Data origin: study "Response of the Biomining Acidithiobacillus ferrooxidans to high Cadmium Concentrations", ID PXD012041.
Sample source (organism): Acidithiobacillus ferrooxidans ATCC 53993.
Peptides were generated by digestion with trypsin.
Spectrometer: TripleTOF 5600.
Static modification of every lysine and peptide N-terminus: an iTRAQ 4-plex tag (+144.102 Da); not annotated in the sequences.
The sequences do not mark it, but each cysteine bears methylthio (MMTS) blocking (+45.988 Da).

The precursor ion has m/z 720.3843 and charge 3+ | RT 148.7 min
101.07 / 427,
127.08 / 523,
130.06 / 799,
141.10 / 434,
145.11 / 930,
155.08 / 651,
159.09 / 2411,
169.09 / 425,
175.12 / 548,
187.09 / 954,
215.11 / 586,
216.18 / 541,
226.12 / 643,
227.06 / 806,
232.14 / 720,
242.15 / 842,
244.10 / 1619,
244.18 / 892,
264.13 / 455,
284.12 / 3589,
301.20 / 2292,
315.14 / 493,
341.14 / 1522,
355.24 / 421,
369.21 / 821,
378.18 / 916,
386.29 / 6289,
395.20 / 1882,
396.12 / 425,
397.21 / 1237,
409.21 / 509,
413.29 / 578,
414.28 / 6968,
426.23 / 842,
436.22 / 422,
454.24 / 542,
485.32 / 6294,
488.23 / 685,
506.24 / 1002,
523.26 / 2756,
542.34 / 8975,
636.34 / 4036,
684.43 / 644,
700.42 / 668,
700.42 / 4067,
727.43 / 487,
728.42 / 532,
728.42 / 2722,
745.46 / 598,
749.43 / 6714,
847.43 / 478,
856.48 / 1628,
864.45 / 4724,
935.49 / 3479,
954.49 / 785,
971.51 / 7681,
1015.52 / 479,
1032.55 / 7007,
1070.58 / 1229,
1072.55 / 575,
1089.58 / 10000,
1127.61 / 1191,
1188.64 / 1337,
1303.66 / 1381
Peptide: VGIAGWQDVGPADLLQYGR (99%)
Precursor mass error: +0.8 ppm
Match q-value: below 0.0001
From protein: Large ribosomal subunit protein uL4 (rplD, B5ELY0)
Protein's organism: Acidithiobacillus ferrooxidans
Order not fixed by the main ion series: none
Annotated peaks: 1089.58: y(10); 542.34: b(5); 971.51: b(8); 1032.55: y(9); 414.28: b(3); 749.43: y(6); 485.32: b(4); 386.29: a(3); 864.45: y(7); 700.42: a(6); 636.34: y(5); 935.49: y(8); 523.26: y(4); 728.42: b(6); 159.09: imm. W; 301.20: b(2); 395.20: y(3); 856.48: b(7); 341.14: int(GPAD); 1303.66: y(12); 1188.64: y(11); 397.21: int(PADL); 1070.58: b(9); 1127.61: b(10); 506.24: y(4)-NH3; 145.11: cleaved tag; 378.18: y(3)-NH3; 244.18: b(1); 242.15: int(LQ); 954.49: b(8)-NH3; 232.14: y(2); 155.08: int(GP); 226.12: int(GPA); 215.11: y(2)-NH3; 1072.55: y(10)-NH3; 175.12: y(1); 216.18: a(1); 127.08: int(GP-CO); 315.14: int(WQ); 1015.52: y(9)-NH3; 847.43: y(7)-NH3; 101.07: imm. Q; 355.24: int(LLQ)